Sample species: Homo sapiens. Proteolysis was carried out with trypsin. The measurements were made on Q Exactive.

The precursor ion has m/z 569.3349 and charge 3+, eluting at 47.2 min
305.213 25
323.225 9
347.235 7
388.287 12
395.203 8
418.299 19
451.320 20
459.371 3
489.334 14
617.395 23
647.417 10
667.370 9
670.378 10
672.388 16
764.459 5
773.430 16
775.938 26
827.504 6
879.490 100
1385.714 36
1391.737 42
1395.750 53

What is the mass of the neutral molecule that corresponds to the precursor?
1704.983 Da [(m/z − 1.00728) × 3].

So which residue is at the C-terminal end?
Lysine [K].

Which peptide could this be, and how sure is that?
{"[+304.2071]-LAQFDYGRK[+304.2071]": "99%"}

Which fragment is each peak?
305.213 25 cleaved tag
323.225 9 none
347.235 7 none
388.287 12 none
395.203 8 none
418.299 19 b1
451.320 20 y1
459.371 3 none
489.334 14 b2
617.395 23 b3
647.417 10 y3-NH3
667.370 9 none
670.378 10 none
672.388 16 none
764.459 5 b4
773.430 16 none
775.938 26 none
827.504 6 y4
879.490 100 b5
1385.714 36 none
1391.737 42 none
1395.750 53 none